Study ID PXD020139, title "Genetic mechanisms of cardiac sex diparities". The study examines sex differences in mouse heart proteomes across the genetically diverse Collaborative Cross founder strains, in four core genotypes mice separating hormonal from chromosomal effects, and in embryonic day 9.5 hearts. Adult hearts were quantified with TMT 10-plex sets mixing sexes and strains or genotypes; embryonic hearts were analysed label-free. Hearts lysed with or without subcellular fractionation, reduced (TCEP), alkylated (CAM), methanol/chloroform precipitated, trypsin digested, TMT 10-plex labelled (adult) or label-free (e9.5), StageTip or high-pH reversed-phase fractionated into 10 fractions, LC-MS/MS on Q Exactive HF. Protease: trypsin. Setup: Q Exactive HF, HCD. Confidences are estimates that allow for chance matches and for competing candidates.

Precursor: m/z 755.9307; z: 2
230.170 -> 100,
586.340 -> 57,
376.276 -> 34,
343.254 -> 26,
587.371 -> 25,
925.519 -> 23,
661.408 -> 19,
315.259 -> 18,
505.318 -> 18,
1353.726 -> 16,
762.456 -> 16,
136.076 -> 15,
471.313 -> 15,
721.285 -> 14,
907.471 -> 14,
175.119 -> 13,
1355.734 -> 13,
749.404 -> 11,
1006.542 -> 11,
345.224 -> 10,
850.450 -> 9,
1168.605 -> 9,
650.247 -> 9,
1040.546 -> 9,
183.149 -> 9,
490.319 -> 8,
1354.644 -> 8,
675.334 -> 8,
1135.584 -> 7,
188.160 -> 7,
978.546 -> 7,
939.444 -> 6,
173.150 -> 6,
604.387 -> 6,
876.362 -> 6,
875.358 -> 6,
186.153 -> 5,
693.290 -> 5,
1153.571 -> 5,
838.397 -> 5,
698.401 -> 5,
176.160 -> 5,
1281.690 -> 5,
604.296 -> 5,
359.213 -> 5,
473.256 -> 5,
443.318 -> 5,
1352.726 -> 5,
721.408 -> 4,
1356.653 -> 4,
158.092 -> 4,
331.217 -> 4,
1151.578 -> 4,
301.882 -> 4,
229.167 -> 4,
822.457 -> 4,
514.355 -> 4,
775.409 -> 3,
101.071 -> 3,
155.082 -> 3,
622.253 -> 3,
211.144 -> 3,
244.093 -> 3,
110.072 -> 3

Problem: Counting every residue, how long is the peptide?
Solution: It contains 9 residues.

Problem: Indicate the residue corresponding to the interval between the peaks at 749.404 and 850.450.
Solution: Gap: 101.046 | Match: threonine (T) | Residue mass: 101.048

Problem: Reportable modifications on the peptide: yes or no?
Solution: Yes. To be listed: a TMT 6/10/11-plex tag on the N-terminus and a TMT 6/10/11-plex tag on K9.

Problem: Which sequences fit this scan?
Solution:
  (tmt)-LQDYTGVEK(tmt), 0.99

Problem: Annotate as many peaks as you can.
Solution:
Q immonium 101.07
Y immonium 136.08
tag ion 230.17
QD internal 244.09
a1 315.26
b1 343.25
y1 376.28
a2 443.32
b2 471.31
y2 505.32
b3 586.34
y3 604.39
y4 661.41
a4 721.41
b4 749.40
y5 762.46
a5 822.46
b5 850.45
b6 907.47
y6 925.52
a7 978.55
b7 1006.54
y7 1040.55
b8 1135.58
y8-NH3 1151.58
y8 1168.61
Likely co-fragmented peptide: (tmt)-ENMAYTVEGIR (2+), giving y1 175.12, y3 345.22, b2 473.26, b3 604.30, b4 675.33, b5 838.40, b6 939.44, y10 1153.57